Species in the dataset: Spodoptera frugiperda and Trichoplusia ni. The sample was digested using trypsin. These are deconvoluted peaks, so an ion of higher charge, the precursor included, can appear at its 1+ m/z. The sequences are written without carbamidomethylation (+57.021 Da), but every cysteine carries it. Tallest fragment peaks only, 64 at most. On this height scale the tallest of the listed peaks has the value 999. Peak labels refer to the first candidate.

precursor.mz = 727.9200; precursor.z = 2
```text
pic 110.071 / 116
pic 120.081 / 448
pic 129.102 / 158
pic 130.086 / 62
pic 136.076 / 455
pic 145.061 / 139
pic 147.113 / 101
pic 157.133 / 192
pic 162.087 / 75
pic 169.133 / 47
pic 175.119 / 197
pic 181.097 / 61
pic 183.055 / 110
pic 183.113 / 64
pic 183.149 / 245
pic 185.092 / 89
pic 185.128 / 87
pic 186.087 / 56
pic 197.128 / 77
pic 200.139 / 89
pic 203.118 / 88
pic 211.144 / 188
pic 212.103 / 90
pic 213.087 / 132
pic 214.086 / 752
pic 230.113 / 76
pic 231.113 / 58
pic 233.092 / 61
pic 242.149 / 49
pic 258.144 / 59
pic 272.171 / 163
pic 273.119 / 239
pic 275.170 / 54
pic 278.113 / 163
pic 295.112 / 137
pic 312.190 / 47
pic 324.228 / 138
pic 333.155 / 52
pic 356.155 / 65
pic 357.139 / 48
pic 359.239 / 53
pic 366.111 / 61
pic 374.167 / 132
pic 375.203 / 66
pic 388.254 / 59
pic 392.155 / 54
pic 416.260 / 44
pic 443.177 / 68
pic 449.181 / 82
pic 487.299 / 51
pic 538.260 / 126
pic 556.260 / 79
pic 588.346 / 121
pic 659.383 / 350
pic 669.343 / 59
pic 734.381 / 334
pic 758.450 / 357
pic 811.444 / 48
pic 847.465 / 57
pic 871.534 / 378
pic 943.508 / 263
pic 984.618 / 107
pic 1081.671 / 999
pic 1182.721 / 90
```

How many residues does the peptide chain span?
15 amino acid residues.

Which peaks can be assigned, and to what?
175.12 -> y1, 416.26 -> y4, 487.30 -> y5, 588.35 -> y6, 659.38 -> y7, 758.45 -> y8, 871.53 -> y9, 984.62 -> y10, 1081.67 -> y11, 1182.72 -> y12, 145.06 -> b2, 273.12 -> b3, 374.17 -> b4, 356.16 -> b4-H2O, 357.14 -> b4-NH3, 242.15 -> AVA internal, 312.19 -> TPI internal, 324.23 -> PIL internal

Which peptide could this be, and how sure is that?
1. SGQTPILVATAVAAR (99%)

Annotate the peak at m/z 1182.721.
The m/z 1182.721 peak is y12, meaning the last 12 residues (TPILVATAVAAR), charge 1+.

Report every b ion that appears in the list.
b2, b3 and b4.